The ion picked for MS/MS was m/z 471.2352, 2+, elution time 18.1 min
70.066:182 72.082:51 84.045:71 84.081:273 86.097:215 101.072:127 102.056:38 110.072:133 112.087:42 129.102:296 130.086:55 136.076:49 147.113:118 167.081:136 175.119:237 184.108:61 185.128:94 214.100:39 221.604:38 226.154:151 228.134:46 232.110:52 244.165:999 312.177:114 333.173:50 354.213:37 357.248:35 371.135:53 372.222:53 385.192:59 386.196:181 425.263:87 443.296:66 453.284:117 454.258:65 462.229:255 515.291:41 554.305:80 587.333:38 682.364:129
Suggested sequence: QMQEIHR (prob. 0.99)
Modifications: none; Chemical formula: C38H64N14O12S; Theoretical neutral mass: 940.4549 Da; Error: +1.0 ppm; Bonds covered: 5 of 6; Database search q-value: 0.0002; From protein: Kelch-like protein 11 (KLHL11, Q9NVR0); Residues: 687-693; Residues the ladder does not order: Q1-M2
Fragment matches:
175.12: y(1)
312.18: y(2)
425.26: y(3)
554.31: y(4)
682.36: y(5)
333.17: y(5)-NH3++
371.14: b(3)-NH3
101.07: a(1)
232.11: a(2)
462.23: p-H2O++
84.05: immonium E-H2O
86.10: immonium L/I
102.06: immonium E
110.07: immonium H
112.09: immonium R-NH3

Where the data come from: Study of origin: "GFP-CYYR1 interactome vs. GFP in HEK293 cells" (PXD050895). The sample under study is from Homo sapiens. Recorded for this sample: strain: HEK293; material: cell lysate; extract: GFP-Trap affinity pull-down. Digestion was done with trypsin. Run on Q Exactive HF-X, fragmented with HCD.